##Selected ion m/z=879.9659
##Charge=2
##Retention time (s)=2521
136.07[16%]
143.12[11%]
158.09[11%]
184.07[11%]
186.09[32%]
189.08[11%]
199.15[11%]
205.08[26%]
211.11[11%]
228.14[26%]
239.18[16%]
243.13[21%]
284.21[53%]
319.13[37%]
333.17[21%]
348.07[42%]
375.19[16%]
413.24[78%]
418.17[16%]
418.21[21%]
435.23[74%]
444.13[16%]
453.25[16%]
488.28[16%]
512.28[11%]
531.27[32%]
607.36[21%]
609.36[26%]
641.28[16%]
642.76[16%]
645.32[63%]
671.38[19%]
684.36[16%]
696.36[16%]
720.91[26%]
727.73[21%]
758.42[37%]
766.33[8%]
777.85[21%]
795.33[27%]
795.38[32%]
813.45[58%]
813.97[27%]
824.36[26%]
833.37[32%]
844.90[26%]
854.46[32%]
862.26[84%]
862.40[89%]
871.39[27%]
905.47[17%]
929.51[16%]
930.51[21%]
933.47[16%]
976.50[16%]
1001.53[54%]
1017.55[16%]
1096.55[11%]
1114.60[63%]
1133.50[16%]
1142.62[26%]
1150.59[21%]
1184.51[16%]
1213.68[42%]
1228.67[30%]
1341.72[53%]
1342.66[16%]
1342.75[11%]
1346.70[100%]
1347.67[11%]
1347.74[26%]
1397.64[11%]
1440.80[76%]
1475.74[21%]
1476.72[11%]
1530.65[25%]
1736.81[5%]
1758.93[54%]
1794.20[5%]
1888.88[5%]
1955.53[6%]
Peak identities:
m/z 205.08: y2 +AD
m/z 319.13: y3 +N
m/z 645.32: y6 +NLV
m/z 758.42: y7 +I
m/z 905.47: y8 +F
m/z 976.50: y9 +A
m/z 1150.59: y11 +SS
m/z 1346.70: y13 +PV
m/z 1475.74: y14 +E
m/z 413.24: b4
m/z 609.36: b6 +PV
m/z 854.46: b9 +SSA
m/z 1001.53: b10 +F
m/z 1114.60: b11 +I
m/z 1228.67: b12 +N
m/z 1341.72: b13 +L
m/z 1440.80: b14 +V
m/z 143.12: a2
m/z 1758.93: parent
ID: GLIEPVSSAFINLVNAD
Conf.: 0.99
Mods: none; Theoretical neutral mass: 1757.9200 Da; Precursor mass error: -1.5 ppm; Explained intensity: 37%; Backbone bonds with an ion: 11 of 16; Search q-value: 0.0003; Measured neutral mass: 1757.917 Da; Specificity: one end was not made by the enzyme; Order taken from the database: G1-I3, P5-V6, A16-D17

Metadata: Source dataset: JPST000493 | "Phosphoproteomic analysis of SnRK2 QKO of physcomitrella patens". The proteins were cleaved with trypsin. The experiment used TripleTOF 5600 as its mass spectrometer.